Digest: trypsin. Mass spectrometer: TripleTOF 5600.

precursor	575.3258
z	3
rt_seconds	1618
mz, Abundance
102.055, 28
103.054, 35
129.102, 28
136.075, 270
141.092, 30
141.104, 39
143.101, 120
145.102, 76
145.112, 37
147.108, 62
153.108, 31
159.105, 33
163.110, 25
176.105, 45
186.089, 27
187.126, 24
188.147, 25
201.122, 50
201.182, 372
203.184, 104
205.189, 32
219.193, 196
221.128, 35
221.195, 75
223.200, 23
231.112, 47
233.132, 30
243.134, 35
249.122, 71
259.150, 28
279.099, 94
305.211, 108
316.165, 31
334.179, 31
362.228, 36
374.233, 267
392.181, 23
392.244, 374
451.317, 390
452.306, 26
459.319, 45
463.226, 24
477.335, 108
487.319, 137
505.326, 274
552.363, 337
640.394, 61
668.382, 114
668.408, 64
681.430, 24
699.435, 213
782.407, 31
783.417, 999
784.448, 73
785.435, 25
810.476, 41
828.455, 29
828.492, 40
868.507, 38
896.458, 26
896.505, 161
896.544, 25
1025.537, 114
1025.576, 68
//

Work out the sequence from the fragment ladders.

Neutral mass 1722.956 Da (precursor m/z 575.3258, 3+).

The y ions, taken from the C-terminus, build up from water plus a proton (19.018):
y1 451.317: +432.299 = K(+304.21)
y2 552.363: +101.046 = T
y3 699.435: +147.072 = F
Step from the last y ion to MH+: 1024.53 = a gap (residues unknown)

b series, N-terminal residue first, counted from a proton (1.007):
b1 392.244: +391.237 = S with the terminal +304.21
b2 505.326: +113.082 = L/I
b3 668.382: +163.056 = Y
b4 783.417: +115.035 = D
b5 896.505: +113.088 = L/I
b6 1025.537: +129.032 = E
Going from the last b ion to the whole peptide (MH+ minus water): 680.42 = a gap (residues unknown)

We match the spectrum to (+304.21)-SLYDIEFTK(+304.21), calculated mass 1722.965 Da. The steps do not tell L from I, so the letters chosen there are not shown by the ladders.

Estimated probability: 99%
Fragment matches: 102.06 -> immonium E | 136.08 -> immonium Y | 221.13 -> FT-CO internal | 231.11 -> FT-H2O internal | 243.13 -> IE internal | 249.12 -> FT internal | 279.10 -> YD internal | 305.21 -> whole tag | 392.18 -> LYD internal | 392.24 -> b1 | 451.32 -> y1 | 477.34 -> a2 | 487.32 -> b2-H2O | 505.33 -> b2 | 552.36 -> y2 | 640.39 -> a3 | 668.38 -> b3 | 681.43 -> y3-H2O | 699.44 -> y3 | 783.42 -> b4 | 810.48 -> y4-H2O | 868.51 -> a5 | 896.51 -> b5 | 1025.54 -> b6